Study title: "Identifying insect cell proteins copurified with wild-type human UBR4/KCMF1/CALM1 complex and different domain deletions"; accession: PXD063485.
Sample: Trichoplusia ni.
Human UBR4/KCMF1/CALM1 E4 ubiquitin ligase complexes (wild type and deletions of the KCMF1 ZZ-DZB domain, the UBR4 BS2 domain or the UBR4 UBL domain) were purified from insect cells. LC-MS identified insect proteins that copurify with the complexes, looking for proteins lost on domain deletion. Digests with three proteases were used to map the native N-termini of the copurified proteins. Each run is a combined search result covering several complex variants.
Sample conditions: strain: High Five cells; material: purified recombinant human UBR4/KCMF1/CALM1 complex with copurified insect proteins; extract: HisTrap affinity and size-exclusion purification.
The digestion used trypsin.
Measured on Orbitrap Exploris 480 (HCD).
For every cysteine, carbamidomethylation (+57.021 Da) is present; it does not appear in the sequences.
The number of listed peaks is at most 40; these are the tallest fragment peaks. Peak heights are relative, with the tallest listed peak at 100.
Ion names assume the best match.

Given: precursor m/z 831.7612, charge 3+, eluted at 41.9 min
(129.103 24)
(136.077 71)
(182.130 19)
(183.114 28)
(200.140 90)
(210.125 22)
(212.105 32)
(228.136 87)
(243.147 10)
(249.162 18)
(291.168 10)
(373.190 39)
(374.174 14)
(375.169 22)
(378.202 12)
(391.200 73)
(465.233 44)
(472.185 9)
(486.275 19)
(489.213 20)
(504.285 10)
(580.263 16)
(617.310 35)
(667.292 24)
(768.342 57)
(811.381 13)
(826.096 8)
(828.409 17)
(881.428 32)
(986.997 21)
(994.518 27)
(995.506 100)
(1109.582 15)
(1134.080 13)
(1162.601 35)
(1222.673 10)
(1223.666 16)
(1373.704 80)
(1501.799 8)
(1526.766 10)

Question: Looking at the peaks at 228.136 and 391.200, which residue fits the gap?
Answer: Measured gap 163.064 versus residue mass 163.063: a match to tyrosine (Y).

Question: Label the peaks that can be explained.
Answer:
- y1-H2O, 129.103
- imm(Y), 136.077
- a2, 200.140
- b2-H2O, 210.125
- internal PN, 212.105
- b2, 228.136
- internal NK, 243.147
- y3, 291.168
- b3-H2O, 373.190
- b3-NH3, 374.174
- internal PNY, 375.169
- y4, 378.202
- b3, 391.200
- y5, 465.233
- b4-H2O, 486.275
- internal PNYN, 489.213
- b4, 504.285
- y6, 580.263
- internal PNYNK, 617.310
- y7, 667.292
- y8, 768.342
- precursor-NH3^3, 826.096
- y9, 881.428
- y19-NH3^2, 986.997
- y10, 994.518
- y19^2, 995.506
- y12, 1162.601
- y14, 1373.704
- y15, 1501.799

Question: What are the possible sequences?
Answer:
#1 QVYIPNYNKPNPALITSN(deam)SSSGK 0.99

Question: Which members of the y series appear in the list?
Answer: y3, y4, y5, y6, y7, y8, y9, y10, y12, y14, y15 and y19.

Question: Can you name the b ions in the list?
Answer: b2, b3 and b4.